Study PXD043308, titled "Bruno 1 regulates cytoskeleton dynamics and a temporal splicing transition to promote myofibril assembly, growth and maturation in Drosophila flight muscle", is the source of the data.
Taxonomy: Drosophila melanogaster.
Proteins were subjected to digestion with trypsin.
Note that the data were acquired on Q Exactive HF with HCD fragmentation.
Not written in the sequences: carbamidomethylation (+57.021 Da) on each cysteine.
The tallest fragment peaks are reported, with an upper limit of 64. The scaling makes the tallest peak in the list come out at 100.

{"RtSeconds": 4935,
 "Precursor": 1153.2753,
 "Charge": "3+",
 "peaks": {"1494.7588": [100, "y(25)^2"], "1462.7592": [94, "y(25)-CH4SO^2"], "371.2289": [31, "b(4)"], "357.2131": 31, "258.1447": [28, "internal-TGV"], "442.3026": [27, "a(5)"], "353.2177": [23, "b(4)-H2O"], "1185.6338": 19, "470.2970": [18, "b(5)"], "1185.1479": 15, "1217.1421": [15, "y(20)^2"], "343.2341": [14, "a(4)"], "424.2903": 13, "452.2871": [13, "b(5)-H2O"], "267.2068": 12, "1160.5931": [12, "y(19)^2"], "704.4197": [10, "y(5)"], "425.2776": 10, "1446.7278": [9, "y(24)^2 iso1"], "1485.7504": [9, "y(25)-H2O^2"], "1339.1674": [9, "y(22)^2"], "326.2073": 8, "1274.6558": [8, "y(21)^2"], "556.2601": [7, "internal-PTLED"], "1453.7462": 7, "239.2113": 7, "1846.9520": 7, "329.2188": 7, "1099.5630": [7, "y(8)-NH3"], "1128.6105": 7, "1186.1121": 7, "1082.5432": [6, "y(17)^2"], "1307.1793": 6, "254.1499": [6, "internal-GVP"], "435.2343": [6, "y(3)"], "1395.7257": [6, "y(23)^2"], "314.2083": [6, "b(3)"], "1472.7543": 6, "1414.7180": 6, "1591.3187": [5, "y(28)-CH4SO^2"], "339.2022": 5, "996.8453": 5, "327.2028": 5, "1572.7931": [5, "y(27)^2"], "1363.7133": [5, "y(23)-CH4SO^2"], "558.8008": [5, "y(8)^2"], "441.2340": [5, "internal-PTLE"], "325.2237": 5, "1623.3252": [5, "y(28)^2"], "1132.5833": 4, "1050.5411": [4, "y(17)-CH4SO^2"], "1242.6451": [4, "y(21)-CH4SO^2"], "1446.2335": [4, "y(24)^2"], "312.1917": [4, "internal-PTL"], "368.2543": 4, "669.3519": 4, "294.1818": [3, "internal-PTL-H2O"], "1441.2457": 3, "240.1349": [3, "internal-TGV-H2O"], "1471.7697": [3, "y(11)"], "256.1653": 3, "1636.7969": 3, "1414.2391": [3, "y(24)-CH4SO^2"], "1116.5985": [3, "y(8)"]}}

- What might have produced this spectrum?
  VLTGVPTLEDLGVTLTTM[Oxidation]EQQVPWELRPYR (secure, 99%)